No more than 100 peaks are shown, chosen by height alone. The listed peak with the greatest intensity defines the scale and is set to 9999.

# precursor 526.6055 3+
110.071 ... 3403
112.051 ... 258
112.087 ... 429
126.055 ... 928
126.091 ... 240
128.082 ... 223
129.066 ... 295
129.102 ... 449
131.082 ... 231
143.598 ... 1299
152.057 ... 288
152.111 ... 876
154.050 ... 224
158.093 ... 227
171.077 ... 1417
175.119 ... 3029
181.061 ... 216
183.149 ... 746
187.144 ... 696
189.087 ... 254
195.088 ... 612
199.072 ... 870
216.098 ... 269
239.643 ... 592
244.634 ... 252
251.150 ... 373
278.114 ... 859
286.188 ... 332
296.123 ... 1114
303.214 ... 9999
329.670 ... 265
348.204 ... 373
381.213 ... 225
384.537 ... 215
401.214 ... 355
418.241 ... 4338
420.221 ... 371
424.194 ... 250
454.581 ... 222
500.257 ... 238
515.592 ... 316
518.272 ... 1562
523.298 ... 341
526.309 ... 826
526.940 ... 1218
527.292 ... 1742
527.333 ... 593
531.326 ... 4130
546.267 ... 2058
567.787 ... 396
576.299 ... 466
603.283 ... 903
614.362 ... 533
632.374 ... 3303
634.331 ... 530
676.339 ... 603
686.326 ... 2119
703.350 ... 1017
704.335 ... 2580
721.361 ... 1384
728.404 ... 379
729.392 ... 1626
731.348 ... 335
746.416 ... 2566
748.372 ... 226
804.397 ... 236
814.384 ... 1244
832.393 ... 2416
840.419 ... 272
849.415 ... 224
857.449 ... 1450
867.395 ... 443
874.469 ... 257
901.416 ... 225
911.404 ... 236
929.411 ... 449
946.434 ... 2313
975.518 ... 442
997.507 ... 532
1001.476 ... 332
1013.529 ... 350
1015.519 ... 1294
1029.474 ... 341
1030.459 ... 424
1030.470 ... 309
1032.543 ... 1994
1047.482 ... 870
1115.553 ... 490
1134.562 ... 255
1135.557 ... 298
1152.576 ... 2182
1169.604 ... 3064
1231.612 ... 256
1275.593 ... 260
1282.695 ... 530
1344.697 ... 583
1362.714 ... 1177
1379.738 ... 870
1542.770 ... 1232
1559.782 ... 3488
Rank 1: no confident match
Precursor neutral mass: 1576.795 Da

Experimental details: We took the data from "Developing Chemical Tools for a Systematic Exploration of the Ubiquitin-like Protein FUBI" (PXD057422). Sampled organism(s): Homo sapiens. Protein cleavage by trypsin. Source instrument: Orbitrap Exploris 480. The peak lists were processed by MaxQuant, which moves fragments of known charge to their 1+ m/z.